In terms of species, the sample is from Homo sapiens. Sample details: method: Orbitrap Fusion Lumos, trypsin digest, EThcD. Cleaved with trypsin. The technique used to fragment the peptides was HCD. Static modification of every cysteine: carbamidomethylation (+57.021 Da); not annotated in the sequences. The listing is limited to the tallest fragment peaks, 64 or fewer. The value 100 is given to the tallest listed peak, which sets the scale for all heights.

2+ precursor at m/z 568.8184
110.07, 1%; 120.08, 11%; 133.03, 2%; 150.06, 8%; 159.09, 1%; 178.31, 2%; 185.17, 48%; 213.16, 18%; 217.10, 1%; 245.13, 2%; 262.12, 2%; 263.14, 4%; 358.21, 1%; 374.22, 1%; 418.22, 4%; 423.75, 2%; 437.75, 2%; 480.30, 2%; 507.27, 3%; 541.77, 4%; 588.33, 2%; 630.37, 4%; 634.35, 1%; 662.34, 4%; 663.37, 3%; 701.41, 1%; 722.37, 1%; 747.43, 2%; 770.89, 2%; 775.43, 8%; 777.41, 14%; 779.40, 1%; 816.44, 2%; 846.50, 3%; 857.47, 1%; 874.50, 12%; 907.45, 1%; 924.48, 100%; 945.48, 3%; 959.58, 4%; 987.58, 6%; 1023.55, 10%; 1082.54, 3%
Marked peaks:
120.08: Imm-F
150.06: y1
185.17: a2
213.16: b2
245.13: internal PF
262.12: internal FN
263.14: y2
358.21: internal PFL
418.22: internal FNR
437.75: b7++
507.27: y4
630.37: b5
663.37: y5
777.41: y6
846.50: a7
857.47: b7-NH3
874.50: b7
907.45: y7-NH3
924.48: y7
959.58: a8
987.58: b8
1023.55: y8
Assignment: LVFNRPFLM
Probability correct: 0.99
Modified residues: none | Formula: C55H85N13O11S | Monoisotopic mass: 1135.6212 Da | Intensity explained: 85% | Bonds covered: 7 of 8 | Source protein: Plasma serine protease inhibitor (SERPINA5, P05154) | Protein's organism: Homo sapiens | Precursor neutral mass: 1135.622 Da | Peptide ends: one end was not made by the enzyme | Order not fixed by the main ion series: P6-F7